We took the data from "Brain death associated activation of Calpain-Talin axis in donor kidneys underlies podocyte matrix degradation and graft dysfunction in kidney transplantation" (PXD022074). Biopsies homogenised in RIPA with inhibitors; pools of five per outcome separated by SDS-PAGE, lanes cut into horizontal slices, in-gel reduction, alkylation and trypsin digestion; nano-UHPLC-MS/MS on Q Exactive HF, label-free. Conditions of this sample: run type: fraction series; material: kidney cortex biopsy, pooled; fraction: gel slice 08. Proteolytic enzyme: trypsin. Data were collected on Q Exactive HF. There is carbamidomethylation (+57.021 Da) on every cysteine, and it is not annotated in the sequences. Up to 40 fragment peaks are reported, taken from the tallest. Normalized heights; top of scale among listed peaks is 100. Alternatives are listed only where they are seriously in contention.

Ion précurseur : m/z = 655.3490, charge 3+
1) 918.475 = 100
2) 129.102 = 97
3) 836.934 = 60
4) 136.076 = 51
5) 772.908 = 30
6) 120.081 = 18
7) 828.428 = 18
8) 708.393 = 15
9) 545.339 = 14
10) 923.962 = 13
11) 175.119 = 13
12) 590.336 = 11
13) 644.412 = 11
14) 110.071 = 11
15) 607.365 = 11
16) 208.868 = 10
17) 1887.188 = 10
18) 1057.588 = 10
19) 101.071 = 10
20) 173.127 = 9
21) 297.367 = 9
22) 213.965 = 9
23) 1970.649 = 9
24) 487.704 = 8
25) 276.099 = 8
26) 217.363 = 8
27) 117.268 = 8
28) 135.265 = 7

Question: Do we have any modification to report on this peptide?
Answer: Nope.

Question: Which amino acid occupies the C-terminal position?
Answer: R = arginine.

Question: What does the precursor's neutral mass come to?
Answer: Taking the proton mass 1.00728 off the m/z and then multiplying by 3 gives 1963.025 Da.

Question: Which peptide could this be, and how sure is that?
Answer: KYQESDRQWVVGLLSR (0.99)

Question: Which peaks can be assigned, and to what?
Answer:
ion	m/z
y(15)++	918.475
y(14)++	836.934
immonium Y	136.076
y(13)++	772.908
y(14)-NH3++	828.428
y(12)++	708.393
y(5)	545.339
y(1)	175.119
y(6)	644.412
y(10)++	607.365
immonium Q	101.071

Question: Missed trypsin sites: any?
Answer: The enzyme failed to cut after K1 and R7, giving a count of 2.